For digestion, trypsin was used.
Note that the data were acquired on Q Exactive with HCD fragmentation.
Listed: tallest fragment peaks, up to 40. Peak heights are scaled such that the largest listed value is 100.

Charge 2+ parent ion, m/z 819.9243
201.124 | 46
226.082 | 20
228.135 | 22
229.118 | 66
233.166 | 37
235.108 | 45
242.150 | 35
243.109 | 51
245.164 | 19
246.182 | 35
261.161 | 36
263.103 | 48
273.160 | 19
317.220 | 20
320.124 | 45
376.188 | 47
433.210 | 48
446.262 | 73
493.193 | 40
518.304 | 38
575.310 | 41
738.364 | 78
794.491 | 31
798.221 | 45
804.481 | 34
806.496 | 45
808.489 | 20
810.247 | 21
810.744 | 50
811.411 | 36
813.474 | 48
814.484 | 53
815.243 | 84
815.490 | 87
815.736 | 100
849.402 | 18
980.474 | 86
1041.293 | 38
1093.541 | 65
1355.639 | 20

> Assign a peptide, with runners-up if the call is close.
  GIIDFLNQYEEAVK	very high, 99%

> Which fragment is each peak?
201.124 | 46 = n/a
226.082 | 20 = n/a
228.135 | 22 = n/a
229.118 | 66 = n/a
233.166 | 37 = n/a
235.108 | 45 = n/a
242.150 | 35 = n/a
243.109 | 51 = n/a
245.164 | 19 = n/a
246.182 | 35 = y2
261.161 | 36 = n/a
263.103 | 48 = n/a
273.160 | 19 = n/a
317.220 | 20 = y3
320.124 | 45 = n/a
376.188 | 47 = internal IDF
433.210 | 48 = n/a
446.262 | 73 = y4
493.193 | 40 = internal YEEA
518.304 | 38 = n/a
575.310 | 41 = y5
738.364 | 78 = y6
794.491 | 31 = n/a
798.221 | 45 = n/a
804.481 | 34 = n/a
806.496 | 45 = n/a
808.489 | 20 = n/a
810.247 | 21 = n/a
810.744 | 50 = n/a
811.411 | 36 = prec-NH3++
813.474 | 48 = n/a
814.484 | 53 = n/a
815.243 | 84 = n/a
815.490 | 87 = n/a
815.736 | 100 = n/a
849.402 | 18 = y7-NH3
980.474 | 86 = y8
1041.293 | 38 = n/a
1093.541 | 65 = y9
1355.639 | 20 = y11

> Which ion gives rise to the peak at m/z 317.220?
m/z 317.220 is assigned as y3, that is, the last 3 residues (AVK), charge 1+.

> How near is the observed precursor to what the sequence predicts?
With a calculated m/z of 819.9223, the error comes to +2.4 ppm.

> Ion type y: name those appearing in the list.
y2, y3, y4, y5, y6, y8, y9 and y11.